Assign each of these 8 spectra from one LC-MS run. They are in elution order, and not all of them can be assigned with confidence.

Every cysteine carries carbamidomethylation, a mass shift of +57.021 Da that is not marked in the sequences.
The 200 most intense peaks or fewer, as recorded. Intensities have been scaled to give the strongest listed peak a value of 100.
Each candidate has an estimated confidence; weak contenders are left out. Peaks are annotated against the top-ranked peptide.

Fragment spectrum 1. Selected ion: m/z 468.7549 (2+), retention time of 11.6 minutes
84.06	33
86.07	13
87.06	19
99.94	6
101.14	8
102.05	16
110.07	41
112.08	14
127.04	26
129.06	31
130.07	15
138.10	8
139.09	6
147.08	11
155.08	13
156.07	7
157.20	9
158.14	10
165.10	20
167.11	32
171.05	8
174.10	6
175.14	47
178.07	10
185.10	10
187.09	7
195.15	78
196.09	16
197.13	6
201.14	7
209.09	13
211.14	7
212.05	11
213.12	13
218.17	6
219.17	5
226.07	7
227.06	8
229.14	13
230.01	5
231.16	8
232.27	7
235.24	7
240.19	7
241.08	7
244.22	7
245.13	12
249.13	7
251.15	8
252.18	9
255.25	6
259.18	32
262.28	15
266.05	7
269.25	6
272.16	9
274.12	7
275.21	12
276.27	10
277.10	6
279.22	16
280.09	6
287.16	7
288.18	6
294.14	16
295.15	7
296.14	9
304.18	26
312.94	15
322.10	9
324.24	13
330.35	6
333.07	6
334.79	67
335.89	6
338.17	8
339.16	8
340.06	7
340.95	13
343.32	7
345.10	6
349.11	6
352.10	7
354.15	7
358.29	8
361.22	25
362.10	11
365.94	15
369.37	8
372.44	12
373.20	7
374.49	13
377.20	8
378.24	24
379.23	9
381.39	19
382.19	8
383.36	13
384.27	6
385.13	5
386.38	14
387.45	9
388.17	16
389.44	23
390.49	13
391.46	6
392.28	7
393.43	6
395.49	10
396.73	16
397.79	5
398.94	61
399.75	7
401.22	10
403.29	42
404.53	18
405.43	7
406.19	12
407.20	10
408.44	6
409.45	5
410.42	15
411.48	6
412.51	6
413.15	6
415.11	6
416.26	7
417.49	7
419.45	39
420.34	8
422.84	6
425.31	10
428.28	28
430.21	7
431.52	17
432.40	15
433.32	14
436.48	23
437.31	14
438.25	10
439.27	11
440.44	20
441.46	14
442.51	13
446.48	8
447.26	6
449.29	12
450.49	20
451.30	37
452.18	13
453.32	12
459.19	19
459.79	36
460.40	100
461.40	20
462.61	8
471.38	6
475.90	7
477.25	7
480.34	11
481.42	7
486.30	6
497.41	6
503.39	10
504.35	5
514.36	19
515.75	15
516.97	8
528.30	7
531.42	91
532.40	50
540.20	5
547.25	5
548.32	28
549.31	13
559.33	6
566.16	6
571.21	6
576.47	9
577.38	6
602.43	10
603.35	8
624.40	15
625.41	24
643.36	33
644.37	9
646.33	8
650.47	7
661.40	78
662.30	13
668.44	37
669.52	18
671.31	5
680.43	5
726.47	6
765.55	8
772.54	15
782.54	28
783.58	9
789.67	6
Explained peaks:
175.14: y1
262.28: y2
361.22: y3
531.42: y5
668.44: y6
334.79: y6^2+
782.54: y7
155.08: b2
269.25: b3
406.19: b4
477.25: b5
157.20: y1-H2O
158.14: y1-NH3
244.22: y2-H2O
245.13: y2-NH3
650.47: y6-H2O
251.15: b3-H2O
252.18: b3-NH3
559.33: b6-NH3
127.04: a2
459.79: precursor-H2O^2+
110.07: immonium H
669.52: y6 M+1
783.58: y7 M+1
Putative peptide: GPNHAVVSR
Confidence: 0.98
Precursor mass error: +1.6 ppm
Organism: Bos taurus

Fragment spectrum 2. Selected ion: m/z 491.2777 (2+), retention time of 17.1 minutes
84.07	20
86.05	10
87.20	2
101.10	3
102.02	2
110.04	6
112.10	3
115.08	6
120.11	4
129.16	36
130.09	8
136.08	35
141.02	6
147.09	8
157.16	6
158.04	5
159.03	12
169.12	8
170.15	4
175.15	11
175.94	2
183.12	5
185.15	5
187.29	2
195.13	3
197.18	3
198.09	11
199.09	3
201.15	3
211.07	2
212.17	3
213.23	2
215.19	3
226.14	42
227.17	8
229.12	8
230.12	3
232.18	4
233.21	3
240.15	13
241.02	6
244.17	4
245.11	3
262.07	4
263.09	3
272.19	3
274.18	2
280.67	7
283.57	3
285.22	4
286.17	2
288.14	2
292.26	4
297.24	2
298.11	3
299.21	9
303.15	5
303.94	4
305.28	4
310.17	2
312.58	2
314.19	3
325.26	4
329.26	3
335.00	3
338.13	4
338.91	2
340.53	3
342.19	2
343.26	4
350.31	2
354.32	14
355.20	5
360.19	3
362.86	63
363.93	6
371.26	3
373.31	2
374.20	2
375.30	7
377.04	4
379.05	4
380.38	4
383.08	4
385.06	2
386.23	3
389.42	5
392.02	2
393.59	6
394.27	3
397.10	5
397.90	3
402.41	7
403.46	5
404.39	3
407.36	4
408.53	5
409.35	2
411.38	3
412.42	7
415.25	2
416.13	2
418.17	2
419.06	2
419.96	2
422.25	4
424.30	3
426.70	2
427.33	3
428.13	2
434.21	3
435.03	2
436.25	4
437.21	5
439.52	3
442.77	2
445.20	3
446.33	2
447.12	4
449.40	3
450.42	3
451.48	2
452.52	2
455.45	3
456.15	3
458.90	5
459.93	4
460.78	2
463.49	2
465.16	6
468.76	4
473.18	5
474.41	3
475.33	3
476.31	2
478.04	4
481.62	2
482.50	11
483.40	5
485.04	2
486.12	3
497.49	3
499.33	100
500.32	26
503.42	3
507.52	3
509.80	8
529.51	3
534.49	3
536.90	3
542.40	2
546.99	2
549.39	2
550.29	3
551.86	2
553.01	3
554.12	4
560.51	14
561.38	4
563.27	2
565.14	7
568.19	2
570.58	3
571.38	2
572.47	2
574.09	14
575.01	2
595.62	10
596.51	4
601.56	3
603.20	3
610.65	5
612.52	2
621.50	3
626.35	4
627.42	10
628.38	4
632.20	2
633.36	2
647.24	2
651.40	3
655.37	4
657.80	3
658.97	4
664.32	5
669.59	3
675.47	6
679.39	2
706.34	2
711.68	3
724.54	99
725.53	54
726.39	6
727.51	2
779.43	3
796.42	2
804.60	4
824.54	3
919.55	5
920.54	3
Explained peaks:
175.15: y1
303.15: y2
499.33: y4
627.42: y5
724.54: y6
362.86: y6^2+
159.03: b2
679.39: b7
240.15: b3-H2O
482.50: precursor-H2O^2+
500.32: y4 M+1
628.38: y5 M+1
725.53: y6 M+1
Putative peptide: ASVPQPVQR
Confidence: 0.99
Precursor mass error: +0.5 ppm
Organism: Toxoplasma gondii

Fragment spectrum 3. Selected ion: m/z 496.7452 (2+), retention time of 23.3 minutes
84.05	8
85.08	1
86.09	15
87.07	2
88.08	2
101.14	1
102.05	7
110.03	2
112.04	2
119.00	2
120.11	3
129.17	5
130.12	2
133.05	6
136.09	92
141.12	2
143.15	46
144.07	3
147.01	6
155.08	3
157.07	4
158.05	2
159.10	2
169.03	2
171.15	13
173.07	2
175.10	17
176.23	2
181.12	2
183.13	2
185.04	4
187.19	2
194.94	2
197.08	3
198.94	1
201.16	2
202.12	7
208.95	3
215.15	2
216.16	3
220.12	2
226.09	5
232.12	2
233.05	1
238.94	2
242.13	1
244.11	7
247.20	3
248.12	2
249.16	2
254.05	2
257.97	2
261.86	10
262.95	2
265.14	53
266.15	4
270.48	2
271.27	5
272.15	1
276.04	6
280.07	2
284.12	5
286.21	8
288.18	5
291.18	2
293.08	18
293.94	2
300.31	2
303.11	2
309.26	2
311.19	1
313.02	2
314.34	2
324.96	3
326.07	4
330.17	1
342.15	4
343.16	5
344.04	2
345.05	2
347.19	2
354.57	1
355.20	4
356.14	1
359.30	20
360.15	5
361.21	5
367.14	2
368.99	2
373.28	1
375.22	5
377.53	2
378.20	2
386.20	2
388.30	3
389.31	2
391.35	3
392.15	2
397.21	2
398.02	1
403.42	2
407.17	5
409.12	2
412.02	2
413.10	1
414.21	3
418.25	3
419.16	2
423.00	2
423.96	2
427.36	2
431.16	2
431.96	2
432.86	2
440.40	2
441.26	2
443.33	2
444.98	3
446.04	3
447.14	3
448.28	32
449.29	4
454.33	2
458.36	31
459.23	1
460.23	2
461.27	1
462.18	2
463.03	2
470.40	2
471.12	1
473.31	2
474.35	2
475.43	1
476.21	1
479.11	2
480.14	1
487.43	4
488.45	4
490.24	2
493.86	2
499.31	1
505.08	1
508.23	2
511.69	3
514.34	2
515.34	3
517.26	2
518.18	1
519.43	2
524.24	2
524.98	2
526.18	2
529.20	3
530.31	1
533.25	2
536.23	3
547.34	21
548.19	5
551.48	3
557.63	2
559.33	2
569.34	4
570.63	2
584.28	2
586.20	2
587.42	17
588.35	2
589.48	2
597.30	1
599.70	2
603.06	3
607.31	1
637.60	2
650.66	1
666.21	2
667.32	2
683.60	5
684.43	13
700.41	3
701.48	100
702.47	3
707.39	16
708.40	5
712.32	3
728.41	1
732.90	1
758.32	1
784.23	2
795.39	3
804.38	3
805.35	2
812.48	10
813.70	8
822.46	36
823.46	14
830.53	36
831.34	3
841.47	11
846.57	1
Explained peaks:
175.10: y1
361.21: y3
448.28: y4
547.34: y5
707.39: y6
822.46: y7
171.15: b2
286.21: b3
265.14: y5-H2O^2+
804.38: y7-H2O
143.15: a2
86.09: immonium L/I
449.29: y4 M+1
548.19: y5 M+1
708.40: y6 M+1
805.35: y7-H2O M+1
823.46: y7 M+1
Putative peptide: GIDCVSVSR
Confidence: 0.98
Precursor mass error: +0.2 ppm
Organism: Toxoplasma gondii

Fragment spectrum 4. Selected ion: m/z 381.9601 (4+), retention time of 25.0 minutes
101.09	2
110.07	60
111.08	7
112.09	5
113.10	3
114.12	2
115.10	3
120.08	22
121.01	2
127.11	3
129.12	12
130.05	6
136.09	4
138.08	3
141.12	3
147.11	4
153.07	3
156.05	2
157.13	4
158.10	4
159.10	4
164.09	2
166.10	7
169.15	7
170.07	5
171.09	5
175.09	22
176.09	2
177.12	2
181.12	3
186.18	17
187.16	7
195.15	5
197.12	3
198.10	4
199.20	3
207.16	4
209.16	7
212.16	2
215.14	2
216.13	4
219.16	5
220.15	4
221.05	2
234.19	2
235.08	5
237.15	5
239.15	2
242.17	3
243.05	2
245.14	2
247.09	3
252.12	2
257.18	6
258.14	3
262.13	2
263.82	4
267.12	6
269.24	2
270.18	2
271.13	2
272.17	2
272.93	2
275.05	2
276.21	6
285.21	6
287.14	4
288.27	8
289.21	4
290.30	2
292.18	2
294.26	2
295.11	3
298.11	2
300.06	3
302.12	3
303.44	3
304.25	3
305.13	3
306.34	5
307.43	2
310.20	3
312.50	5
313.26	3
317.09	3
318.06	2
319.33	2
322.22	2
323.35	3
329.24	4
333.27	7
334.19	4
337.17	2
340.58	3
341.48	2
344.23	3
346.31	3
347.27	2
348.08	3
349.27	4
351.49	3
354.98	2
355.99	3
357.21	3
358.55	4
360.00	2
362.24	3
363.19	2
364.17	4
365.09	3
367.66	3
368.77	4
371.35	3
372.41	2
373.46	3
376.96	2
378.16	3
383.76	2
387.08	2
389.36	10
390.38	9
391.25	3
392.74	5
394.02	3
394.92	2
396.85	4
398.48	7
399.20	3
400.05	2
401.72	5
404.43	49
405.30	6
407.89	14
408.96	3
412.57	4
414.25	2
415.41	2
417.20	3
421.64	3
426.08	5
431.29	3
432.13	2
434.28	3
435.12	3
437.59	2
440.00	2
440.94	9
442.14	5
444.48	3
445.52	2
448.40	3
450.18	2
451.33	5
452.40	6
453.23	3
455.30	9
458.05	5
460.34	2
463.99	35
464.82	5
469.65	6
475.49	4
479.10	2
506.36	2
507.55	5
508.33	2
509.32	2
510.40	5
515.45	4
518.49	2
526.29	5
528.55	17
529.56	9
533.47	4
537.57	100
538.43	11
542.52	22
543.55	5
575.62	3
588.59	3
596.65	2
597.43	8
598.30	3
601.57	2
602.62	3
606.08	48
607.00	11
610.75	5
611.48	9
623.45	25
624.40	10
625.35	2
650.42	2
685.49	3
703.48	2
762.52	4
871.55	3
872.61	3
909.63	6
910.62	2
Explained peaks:
175.09: y1
288.27: y2
389.36: y3
623.45: y5
463.99: y7^2+
537.57: y8^2+
606.08: y9^2+
404.43: y9^3+
216.13: b2
528.55: y8-H2O^2+
110.07: immonium H
120.08: immonium F
624.40: y5 M+1
Putative peptide: TNVHFFRPHTLR
Confidence: 0.98
Precursor mass error: +0.2 ppm
Organism: Toxoplasma gondii

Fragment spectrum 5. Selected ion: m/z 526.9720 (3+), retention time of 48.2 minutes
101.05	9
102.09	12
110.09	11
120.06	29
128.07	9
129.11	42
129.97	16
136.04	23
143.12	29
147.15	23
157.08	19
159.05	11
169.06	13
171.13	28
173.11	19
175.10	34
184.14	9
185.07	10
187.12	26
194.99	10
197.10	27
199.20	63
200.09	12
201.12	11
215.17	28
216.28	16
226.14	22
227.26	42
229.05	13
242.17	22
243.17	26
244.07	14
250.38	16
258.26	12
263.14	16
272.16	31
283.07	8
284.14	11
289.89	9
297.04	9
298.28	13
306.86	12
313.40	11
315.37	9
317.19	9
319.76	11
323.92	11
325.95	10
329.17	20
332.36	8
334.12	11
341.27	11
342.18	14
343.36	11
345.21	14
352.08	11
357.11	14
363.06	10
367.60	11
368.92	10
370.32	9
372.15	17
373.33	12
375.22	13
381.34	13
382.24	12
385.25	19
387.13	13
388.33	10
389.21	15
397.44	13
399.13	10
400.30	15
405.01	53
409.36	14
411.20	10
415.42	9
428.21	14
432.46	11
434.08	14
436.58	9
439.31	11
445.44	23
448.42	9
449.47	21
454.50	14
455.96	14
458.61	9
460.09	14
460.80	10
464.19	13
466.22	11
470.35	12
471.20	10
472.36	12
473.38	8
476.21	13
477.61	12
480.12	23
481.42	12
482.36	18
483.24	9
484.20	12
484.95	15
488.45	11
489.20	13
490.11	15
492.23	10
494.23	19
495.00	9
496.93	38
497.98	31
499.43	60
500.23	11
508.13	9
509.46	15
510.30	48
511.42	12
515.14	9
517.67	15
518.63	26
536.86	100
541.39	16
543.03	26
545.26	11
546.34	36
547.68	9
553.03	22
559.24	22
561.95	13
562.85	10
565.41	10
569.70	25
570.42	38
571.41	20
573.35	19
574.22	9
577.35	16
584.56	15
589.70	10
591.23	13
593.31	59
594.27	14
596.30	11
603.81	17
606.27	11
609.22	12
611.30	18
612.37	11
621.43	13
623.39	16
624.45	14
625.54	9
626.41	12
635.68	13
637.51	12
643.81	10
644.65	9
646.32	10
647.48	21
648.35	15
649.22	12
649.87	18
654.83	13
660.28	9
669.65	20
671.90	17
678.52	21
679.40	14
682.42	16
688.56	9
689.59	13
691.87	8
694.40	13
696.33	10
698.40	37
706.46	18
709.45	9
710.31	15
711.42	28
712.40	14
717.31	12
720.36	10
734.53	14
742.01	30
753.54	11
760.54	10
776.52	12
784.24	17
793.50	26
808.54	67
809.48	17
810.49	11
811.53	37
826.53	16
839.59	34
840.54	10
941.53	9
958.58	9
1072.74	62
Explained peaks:
147.15: y1
129.11: a1 or y1-H2O
120.06: immonium F
136.04: immonium Y
Putative peptide: RQIYQSIFPISVK
Confidence: 0.30
Alternative assignments: GREGPNGLVAKNLPR selected as M+1, 0.25
The evidence is split between these peptides.

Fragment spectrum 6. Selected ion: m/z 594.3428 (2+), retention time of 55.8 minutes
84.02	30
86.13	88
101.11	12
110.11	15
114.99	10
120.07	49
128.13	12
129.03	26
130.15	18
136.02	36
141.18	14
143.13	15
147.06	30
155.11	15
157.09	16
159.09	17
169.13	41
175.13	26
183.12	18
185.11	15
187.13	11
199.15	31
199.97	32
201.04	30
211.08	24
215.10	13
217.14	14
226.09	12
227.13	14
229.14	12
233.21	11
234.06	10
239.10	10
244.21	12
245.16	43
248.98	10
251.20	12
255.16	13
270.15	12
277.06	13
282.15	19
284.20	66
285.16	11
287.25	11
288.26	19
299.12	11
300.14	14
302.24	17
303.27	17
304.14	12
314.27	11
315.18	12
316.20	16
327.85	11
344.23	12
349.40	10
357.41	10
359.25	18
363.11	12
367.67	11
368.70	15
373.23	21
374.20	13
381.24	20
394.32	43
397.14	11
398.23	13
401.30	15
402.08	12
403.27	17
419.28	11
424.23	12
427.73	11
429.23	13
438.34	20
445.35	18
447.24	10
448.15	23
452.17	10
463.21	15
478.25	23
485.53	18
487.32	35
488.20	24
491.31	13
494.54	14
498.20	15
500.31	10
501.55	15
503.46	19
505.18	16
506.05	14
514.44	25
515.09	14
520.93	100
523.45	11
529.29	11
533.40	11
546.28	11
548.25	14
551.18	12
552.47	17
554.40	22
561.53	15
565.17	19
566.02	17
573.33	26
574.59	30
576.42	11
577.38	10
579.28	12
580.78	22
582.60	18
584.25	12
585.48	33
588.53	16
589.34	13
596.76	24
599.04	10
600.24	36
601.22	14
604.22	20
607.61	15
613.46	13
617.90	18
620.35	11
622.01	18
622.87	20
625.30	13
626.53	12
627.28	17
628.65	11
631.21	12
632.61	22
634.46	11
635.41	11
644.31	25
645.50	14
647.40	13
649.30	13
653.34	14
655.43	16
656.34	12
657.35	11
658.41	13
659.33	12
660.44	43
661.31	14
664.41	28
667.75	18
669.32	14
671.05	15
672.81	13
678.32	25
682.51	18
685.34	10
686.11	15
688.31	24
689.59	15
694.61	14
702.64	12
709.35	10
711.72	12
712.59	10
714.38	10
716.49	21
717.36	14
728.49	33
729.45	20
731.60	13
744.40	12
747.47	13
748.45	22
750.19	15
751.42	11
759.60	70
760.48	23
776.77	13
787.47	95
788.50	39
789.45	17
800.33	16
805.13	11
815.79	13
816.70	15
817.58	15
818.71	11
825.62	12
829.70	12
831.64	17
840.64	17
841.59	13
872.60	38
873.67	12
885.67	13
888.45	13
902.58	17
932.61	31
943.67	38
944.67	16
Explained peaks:
147.06: y1
303.27: y3
445.35: y5
573.33: y6
660.44: y7
759.60: y8
872.60: y9
943.67: y10
520.93: y11^2+
245.16: b2
316.20: b3
429.23: b4
288.26: a3
401.30: a4
585.48: precursor-H2O^2+
86.13: immonium L/I
661.31: y7 M+1
760.48: y8 M+1
873.67: y9 M+1
944.67: y10 M+1
Putative peptide: FPALVSQAAGVK
Confidence: 0.99
Precursor mass error: +0.0 ppm
Organism: Toxoplasma gondii

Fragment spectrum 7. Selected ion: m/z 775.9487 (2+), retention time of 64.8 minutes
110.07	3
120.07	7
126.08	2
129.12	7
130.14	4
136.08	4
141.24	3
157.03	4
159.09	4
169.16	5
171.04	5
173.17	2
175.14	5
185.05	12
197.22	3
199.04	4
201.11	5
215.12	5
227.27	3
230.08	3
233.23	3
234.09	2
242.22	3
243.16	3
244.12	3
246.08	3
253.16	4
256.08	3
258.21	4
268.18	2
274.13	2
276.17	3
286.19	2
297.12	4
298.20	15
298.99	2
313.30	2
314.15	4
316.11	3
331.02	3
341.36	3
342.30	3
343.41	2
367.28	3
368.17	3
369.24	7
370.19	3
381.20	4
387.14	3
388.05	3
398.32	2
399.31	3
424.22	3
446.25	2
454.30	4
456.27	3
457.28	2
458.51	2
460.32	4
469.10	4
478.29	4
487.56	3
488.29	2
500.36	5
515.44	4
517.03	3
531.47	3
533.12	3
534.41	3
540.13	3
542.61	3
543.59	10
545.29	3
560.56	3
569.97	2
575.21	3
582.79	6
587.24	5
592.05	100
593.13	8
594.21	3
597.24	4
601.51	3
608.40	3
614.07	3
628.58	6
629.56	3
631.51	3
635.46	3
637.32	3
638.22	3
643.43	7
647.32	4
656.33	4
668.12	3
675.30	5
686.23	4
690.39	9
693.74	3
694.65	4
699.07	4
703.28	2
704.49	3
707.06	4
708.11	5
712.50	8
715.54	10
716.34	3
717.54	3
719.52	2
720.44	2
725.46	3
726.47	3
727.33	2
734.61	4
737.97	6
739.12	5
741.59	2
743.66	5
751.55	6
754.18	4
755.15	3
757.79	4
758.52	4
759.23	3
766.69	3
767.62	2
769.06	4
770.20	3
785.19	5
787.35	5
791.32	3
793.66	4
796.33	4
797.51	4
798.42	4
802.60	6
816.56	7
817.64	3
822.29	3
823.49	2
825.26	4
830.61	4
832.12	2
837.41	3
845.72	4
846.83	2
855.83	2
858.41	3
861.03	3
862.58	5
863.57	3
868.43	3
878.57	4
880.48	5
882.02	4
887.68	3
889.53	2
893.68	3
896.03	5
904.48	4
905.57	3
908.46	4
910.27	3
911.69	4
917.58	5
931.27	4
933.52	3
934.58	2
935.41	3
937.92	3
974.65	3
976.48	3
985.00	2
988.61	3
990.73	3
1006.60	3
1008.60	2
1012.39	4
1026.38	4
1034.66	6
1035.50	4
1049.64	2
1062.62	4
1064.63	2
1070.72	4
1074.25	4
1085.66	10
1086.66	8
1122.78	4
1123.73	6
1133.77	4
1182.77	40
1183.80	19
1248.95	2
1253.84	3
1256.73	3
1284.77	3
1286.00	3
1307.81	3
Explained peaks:
175.14: y1
276.17: y2
715.54: y7
988.61: y10
1085.66: y11
543.59: y11^2+
1182.77: y12
592.05: y12^2+
185.05: b2
298.20: b3
369.24: b4
933.52: b10
1086.66: y11 M+1
1183.80: y12 M+1
Putative peptide: IALAPPTATPLAASTR
Confidence: 0.80

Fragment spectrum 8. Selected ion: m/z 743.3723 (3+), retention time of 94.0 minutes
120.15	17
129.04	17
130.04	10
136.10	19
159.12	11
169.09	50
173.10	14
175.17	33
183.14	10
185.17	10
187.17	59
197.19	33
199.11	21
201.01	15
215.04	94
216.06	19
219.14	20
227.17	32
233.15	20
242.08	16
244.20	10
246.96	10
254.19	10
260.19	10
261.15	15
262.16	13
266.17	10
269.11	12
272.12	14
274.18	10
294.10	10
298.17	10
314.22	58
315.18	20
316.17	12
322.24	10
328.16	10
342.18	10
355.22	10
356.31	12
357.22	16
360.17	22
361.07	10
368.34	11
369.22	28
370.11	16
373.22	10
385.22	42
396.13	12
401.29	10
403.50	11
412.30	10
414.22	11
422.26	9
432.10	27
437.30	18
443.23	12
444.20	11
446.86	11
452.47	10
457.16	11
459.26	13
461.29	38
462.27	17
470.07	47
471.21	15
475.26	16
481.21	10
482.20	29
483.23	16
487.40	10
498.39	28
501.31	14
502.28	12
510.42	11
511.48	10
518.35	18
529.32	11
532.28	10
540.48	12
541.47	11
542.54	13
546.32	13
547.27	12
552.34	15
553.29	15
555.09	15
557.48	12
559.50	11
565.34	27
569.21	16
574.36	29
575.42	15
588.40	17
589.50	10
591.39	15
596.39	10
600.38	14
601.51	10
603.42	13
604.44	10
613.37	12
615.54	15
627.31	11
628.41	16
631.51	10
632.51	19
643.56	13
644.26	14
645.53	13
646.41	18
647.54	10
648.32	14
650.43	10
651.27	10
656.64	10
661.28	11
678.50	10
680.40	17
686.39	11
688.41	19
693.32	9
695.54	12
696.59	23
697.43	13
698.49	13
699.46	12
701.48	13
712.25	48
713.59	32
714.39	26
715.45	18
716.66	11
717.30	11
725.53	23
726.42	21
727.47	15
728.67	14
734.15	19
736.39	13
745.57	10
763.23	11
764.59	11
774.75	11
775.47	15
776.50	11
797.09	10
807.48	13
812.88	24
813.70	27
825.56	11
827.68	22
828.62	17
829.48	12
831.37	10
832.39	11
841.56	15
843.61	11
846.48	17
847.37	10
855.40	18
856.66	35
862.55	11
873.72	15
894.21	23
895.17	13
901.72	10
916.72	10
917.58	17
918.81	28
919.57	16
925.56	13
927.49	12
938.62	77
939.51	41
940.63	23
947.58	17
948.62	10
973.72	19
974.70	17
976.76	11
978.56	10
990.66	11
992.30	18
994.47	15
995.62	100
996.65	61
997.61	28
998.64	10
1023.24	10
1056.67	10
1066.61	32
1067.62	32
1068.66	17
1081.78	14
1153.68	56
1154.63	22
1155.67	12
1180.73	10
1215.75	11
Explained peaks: none
Putative peptide: unassigned

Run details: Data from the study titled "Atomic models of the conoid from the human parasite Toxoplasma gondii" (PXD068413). The sample was taken from Toxoplasma gondii. Proteolysis: trypsin. The experiment used Orbitrap Eclipse as its mass spectrometer. Expect fragment mass errors of up to 0.5 m/z.